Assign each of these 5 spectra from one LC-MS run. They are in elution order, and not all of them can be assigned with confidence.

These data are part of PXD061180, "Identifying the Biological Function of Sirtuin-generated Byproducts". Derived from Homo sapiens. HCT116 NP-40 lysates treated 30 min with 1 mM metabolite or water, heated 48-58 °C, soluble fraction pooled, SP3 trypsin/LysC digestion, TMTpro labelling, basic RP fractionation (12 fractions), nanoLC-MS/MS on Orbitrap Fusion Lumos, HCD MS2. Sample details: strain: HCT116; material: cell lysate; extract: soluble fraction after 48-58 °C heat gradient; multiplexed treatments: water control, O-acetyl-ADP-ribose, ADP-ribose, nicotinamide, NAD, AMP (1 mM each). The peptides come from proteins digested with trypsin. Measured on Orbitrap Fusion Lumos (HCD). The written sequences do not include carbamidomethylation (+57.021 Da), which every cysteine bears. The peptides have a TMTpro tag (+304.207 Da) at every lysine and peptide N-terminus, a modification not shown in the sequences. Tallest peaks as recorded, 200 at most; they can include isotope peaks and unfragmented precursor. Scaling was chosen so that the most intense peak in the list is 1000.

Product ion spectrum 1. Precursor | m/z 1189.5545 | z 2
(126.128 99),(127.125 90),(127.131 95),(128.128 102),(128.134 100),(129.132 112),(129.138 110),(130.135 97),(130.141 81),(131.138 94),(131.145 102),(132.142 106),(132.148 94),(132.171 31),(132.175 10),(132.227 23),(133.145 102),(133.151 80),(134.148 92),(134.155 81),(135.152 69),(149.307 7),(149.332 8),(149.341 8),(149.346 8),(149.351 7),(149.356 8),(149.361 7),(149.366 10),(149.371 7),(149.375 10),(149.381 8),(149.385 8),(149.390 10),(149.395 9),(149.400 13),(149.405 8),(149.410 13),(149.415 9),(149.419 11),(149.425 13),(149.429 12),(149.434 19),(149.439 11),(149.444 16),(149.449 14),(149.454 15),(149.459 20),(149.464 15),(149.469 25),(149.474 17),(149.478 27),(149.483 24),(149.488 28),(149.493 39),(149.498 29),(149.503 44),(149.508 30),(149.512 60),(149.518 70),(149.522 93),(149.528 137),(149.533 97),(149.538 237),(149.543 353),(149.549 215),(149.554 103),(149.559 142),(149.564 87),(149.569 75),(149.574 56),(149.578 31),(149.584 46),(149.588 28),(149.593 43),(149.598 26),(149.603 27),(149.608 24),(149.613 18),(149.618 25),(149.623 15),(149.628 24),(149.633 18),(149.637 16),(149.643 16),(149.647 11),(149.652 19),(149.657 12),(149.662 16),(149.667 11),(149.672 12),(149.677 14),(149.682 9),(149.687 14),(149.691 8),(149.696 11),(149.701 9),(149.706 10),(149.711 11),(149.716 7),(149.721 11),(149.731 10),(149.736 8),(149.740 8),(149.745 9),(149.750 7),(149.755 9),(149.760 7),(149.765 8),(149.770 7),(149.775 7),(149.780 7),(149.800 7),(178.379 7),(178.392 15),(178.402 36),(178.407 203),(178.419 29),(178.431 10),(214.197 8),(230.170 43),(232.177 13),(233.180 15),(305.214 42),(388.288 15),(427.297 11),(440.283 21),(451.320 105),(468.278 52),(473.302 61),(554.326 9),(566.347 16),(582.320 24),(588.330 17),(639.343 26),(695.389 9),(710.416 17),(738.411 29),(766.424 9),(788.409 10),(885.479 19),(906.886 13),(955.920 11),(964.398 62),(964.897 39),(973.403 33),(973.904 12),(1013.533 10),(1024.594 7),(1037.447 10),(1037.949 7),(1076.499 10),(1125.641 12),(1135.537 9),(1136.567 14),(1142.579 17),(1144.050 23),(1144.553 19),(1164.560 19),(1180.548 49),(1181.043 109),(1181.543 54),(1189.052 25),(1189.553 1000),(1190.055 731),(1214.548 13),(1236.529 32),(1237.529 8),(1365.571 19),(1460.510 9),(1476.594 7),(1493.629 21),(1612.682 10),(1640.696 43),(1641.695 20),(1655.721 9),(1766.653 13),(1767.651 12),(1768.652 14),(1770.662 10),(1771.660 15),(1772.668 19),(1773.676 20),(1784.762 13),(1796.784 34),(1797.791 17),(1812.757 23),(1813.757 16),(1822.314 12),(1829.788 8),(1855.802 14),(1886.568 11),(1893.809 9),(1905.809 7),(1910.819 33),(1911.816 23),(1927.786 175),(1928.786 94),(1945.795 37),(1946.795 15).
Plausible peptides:
1. YNGVFQECCQAEDK + a sodium ion in place of a proton (+21.982 Da) (site open)	fairly confident
Fragment annotation: 451.320 (y1); 566.347 (y2); 695.389 (y3); 766.424 (y4); 1214.548 (y7); 1365.571 (y8); 1493.629 (y9); 1640.696 (y10); 1796.784 (y12); 1910.819 (y13); 955.920 (y13^2+); 468.278 (b1); 582.320 (b2); 639.343 (b3); 738.411 (b4); 885.479 (b5); 1013.533 (b6); 1164.560 (b7); 1612.682 (b10); 1812.757 (b12); 1927.786 (b13); 1476.594 (y9-NH3); 1893.809 (y13-NH3); 440.283 (a1); 554.326 (a2); 710.416 (a4); 1136.567 (a7); 1784.762 (a12); 1180.548 (parent-H2O^2+); 1181.043 (parent-NH3^2+); 1189.553 (parent^2+); 305.214 (intact tag); 126.128 (tag reporter); 127.125 (tag reporter); 127.131 (tag reporter); 128.128 (tag reporter); 128.134 (tag reporter); 129.132 (tag reporter); 129.138 (tag reporter); 130.135 (tag reporter); 130.141 (tag reporter); 131.138 (tag reporter); 131.145 (tag reporter); 132.142 (tag reporter); 132.148 (tag reporter); 133.145 (tag reporter); 133.151 (tag reporter); 134.148 (tag reporter); 134.155 (tag reporter); 135.152 (tag reporter); 1181.543 (parent-NH3^2+ isotope); 1190.055 (parent^2+ isotope); 1641.695 (y10 isotope); 1797.791 (y12 isotope); 1813.757 (b12 isotope); 1911.816 (y13 isotope); 1928.786 (b13 isotope)

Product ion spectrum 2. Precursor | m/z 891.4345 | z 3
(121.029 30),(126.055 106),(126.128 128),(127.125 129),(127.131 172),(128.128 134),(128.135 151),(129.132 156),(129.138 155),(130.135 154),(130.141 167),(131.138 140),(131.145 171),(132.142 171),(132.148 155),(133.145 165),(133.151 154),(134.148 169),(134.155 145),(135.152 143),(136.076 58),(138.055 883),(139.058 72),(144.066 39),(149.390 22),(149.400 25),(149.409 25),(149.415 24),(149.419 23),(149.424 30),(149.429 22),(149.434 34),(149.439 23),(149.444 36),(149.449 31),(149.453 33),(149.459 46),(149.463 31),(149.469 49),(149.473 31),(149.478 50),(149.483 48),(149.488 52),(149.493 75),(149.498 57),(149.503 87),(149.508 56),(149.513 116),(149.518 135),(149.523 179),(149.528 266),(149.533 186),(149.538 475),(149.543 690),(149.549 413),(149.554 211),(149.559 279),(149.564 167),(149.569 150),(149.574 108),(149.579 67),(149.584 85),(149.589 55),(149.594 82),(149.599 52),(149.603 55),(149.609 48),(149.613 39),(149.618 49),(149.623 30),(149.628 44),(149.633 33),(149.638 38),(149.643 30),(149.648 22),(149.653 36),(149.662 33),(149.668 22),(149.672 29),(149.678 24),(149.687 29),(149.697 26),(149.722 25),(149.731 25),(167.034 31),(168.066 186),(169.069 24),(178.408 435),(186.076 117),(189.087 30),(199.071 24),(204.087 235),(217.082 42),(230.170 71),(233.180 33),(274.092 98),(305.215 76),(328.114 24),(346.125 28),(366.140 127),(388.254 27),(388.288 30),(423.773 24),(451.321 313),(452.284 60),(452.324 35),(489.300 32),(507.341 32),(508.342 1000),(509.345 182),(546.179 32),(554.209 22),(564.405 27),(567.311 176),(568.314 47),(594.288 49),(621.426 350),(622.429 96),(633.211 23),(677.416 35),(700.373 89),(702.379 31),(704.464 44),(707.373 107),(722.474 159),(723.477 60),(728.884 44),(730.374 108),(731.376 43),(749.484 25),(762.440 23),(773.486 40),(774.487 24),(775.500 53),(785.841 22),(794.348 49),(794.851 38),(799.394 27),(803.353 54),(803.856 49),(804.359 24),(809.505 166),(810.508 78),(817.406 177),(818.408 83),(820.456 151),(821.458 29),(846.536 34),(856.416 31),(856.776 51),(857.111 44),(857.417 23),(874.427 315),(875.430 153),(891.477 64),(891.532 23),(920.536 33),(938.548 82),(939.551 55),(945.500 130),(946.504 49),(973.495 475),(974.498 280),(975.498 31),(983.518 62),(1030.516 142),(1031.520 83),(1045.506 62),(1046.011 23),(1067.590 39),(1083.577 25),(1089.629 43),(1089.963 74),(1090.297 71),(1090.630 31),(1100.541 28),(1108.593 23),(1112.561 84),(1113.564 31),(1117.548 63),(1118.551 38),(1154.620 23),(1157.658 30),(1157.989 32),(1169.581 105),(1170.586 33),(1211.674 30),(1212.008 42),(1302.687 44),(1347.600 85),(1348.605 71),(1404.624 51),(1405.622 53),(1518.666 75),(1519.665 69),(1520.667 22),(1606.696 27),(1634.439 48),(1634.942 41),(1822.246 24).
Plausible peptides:
1. FDYSGVGSS[+27.9949]DGNSEESTLGK	fairly confident
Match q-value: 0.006
Fragment annotation: 451.321 (y1); 508.342 (y2); 621.426 (y3); 722.474 (y4); 809.505 (y5); 938.548 (y6); 1067.590 (y7); 1154.620 (y8); 452.284 (b1); 567.311 (b2); 730.374 (b3); 817.406 (b4); 874.427 (b5); 973.495 (b6); 1030.516 (b7); 1117.548 (b8); 1347.600 (b10); 1404.624 (b11); 1518.666 (b12); 704.464 (y4-H2O); 920.536 (y6-H2O); 799.394 (b4-H2O); 856.416 (b5-H2O); 702.379 (a3); 945.500 (a6); 328.114 (int(SEE-H2O)); 346.125 (int(SEE)); 136.076 (Imm-Y); 305.215 (intact tag); 126.128 (tag reporter); 127.125 (tag reporter); 127.131 (tag reporter); 128.128 (tag reporter); 128.135 (tag reporter); 129.132 (tag reporter); 129.138 (tag reporter); 130.135 (tag reporter); 130.141 (tag reporter); 131.138 (tag reporter); 131.145 (tag reporter); 132.142 (tag reporter); 132.148 (tag reporter); 133.145 (tag reporter); 133.151 (tag reporter); 134.148 (tag reporter); 134.155 (tag reporter); 135.152 (tag reporter); 452.324 (y1 isotope); 509.345 (y2 isotope); 568.314 (b2 isotope); 622.429 (y3 isotope); 723.477 (y4 isotope); 731.376 (b3 isotope); 810.508 (y5 isotope); 818.408 (b4 isotope); 857.417 (b5-H2O isotope); 875.430 (b5 isotope); 939.551 (y6 isotope); 946.504 (a6 isotope); 974.498 (b6 isotope); 975.498 (b6 2nd isotope); 1031.520 (b7 isotope); 1118.551 (b8 isotope); 1348.605 (b10 isotope); 1405.622 (b11 isotope); 1519.665 (b12 isotope); 1520.667 (b12 2nd isotope)

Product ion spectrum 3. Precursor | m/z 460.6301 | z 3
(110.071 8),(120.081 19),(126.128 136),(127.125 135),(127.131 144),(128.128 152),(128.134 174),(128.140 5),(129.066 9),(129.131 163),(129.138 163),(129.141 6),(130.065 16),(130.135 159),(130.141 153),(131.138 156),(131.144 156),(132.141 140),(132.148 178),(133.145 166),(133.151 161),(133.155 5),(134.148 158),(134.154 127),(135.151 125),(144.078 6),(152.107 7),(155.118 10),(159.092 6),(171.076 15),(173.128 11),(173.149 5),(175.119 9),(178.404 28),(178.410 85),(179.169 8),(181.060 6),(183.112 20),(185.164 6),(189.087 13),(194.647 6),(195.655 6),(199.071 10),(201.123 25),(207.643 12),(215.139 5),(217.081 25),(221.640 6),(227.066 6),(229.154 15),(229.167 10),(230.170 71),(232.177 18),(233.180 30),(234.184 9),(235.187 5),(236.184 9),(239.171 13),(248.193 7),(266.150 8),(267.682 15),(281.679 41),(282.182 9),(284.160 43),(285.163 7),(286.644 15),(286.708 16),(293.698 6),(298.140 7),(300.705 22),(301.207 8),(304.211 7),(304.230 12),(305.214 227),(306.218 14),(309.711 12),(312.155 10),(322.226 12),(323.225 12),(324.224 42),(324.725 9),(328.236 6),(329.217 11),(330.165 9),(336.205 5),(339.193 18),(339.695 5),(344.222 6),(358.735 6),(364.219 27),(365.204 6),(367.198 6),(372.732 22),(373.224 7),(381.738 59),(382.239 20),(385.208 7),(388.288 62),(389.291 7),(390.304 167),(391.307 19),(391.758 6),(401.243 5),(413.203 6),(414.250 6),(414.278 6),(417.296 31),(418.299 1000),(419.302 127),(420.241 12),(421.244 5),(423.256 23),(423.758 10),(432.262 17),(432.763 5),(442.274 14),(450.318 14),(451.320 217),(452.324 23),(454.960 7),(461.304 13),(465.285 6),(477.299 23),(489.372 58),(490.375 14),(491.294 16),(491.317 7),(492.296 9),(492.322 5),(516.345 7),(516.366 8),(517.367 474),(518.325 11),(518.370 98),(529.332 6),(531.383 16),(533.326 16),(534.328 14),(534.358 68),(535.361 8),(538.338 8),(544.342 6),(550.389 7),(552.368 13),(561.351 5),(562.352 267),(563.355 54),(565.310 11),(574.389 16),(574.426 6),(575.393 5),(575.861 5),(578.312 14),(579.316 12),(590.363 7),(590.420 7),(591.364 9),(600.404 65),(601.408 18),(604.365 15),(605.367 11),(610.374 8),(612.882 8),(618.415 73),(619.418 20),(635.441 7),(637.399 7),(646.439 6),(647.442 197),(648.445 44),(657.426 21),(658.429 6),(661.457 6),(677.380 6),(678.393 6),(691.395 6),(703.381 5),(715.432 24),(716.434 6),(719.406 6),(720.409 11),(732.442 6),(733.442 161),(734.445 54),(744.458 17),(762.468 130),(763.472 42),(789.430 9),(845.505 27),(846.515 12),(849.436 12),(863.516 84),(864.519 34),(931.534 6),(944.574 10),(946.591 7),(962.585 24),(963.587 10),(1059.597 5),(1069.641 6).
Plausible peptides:
1. LVTDLT[-18.0106]K	fairly confident
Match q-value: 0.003
Fragment annotation: 451.320 (y1); 534.358 (y2); 267.682 (y2^2+); 647.442 (y3); 324.224 (y3^2+); 762.468 (y4); 381.738 (y4^2+); 863.516 (y5); 432.262 (y5^2+); 962.585 (y6); 418.299 (b1); 517.367 (b2); 618.415 (b3); 733.442 (b4); 516.345 (y2-H2O); 744.458 (y4-H2O); 372.732 (y4-H2O^2+); 373.224 (y4-NH3^2+); 845.505 (y5-H2O); 423.256 (y5-H2O^2+); 944.574 (y6-H2O); 600.404 (b3-H2O); 715.432 (b4-H2O); 390.304 (a1); 489.372 (a2); 590.420 (a3); 173.128 (int(VT-CO)); 183.112 (int(VT-H2O)); 189.087 (int(TD-CO)); 199.071 (int(TD-H2O)); 201.123 (int(VT)); 217.081 (int(TD)); 312.155 (int(DLT[-18.0106])); 330.165 (int(TDL)); 413.203 (int(TDLT[-18.0106])); 305.214 (intact tag); 126.128 (tag reporter); 127.125 (tag reporter); 127.131 (tag reporter); 128.128 (tag reporter); 128.134 (tag reporter); 128.140 (tag reporter); 129.131 (tag reporter); 129.138 (tag reporter); 129.141 (tag reporter); 130.135 (tag reporter); 130.141 (tag reporter); 131.138 (tag reporter); 131.144 (tag reporter); 132.141 (tag reporter); 132.148 (tag reporter); 133.145 (tag reporter); 133.151 (tag reporter); 133.155 (tag reporter); 134.148 (tag reporter); 134.154 (tag reporter); 135.151 (tag reporter); 306.218 (intact tag isotope); 324.725 (y3^2+ isotope); 382.239 (y4^2+ isotope); 391.307 (a1 isotope); 419.302 (b1 isotope); 423.758 (y5-H2O^2+ isotope); 432.763 (y5^2+ isotope); 452.324 (y1 isotope); 490.375 (a2 isotope); 518.370 (b2 isotope); 535.361 (y2 isotope); 601.408 (b3-H2O isotope); 619.418 (b3 isotope); 648.445 (y3 isotope); 716.434 (b4-H2O isotope); 734.445 (b4 isotope); 763.472 (y4 isotope); 846.515 (y5-H2O isotope); 864.519 (y5 isotope); 963.587 (y6 isotope)

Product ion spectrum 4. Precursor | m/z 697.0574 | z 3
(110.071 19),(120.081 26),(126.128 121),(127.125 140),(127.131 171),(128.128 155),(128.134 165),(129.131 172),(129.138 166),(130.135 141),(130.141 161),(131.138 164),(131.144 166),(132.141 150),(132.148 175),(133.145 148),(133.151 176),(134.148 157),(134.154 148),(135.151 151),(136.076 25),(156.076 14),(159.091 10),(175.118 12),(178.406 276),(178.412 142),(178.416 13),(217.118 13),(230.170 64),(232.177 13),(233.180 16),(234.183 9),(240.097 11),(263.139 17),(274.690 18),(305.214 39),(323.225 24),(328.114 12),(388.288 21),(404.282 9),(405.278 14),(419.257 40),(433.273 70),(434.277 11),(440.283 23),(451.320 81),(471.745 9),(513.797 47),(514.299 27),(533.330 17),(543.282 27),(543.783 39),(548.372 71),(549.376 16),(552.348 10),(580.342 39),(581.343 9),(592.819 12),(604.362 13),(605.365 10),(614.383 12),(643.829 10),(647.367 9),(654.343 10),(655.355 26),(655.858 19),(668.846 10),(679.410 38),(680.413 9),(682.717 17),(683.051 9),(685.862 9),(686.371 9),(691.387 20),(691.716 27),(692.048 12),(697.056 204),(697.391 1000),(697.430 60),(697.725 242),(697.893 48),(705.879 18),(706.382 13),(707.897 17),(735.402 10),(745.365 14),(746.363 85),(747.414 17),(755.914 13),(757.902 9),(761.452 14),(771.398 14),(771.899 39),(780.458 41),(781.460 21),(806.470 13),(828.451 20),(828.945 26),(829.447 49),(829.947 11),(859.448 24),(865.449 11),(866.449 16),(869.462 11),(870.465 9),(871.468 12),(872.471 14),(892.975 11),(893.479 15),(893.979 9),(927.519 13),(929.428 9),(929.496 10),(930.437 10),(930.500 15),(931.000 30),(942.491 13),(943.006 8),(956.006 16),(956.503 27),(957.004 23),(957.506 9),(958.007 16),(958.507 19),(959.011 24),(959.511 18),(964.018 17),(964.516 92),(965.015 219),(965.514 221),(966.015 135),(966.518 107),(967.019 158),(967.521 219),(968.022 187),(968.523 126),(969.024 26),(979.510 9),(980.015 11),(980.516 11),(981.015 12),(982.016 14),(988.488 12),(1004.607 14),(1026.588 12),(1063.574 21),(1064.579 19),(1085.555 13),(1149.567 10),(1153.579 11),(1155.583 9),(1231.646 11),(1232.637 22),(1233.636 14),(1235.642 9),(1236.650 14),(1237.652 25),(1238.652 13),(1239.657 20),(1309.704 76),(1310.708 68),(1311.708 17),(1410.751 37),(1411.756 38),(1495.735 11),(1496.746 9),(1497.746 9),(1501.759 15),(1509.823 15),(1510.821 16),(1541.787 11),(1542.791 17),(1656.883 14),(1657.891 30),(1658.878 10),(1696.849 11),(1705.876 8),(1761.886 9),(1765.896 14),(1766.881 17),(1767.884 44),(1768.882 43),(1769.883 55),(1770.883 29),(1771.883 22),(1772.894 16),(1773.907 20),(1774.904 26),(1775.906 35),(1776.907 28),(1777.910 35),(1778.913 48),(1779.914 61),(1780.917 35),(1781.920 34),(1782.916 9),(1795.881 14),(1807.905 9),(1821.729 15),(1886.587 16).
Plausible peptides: unassigned

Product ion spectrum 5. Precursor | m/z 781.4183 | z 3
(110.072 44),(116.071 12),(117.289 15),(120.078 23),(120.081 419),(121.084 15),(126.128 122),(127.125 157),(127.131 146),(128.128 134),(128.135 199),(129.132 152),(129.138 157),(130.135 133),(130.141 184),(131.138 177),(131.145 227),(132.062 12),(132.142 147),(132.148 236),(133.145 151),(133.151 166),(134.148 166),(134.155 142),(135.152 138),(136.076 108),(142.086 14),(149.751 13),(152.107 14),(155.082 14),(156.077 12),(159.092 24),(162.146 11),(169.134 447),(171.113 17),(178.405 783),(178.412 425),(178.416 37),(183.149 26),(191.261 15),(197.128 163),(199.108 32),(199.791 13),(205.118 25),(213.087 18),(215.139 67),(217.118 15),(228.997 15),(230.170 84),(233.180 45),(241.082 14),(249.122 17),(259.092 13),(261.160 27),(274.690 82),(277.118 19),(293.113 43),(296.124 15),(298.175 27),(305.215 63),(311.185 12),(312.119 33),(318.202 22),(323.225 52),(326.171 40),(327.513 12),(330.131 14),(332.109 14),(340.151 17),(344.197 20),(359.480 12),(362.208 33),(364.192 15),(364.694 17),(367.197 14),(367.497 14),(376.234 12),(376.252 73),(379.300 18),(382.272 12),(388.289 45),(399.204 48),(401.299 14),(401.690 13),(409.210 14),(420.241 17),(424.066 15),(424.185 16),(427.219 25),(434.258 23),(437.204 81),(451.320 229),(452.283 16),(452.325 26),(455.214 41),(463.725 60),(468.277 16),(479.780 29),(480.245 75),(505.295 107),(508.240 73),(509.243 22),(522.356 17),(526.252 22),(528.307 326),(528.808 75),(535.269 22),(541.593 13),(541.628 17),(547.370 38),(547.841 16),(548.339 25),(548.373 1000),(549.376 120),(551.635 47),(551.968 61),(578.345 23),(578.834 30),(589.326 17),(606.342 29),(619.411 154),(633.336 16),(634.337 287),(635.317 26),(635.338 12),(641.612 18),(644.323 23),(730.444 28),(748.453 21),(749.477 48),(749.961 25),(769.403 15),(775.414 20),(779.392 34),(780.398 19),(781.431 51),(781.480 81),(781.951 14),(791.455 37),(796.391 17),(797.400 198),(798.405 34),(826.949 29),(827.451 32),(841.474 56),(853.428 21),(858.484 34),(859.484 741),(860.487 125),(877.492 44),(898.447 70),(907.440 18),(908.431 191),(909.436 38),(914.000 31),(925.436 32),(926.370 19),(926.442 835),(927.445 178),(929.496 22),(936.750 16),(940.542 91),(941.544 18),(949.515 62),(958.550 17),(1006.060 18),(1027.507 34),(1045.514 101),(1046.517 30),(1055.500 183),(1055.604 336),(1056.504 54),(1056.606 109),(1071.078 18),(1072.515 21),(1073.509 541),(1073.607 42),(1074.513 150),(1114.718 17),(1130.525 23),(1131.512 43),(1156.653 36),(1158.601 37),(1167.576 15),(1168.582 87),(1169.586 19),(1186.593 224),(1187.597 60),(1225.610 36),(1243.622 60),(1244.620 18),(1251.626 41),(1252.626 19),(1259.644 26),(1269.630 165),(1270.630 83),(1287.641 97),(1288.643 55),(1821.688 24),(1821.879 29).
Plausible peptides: unknown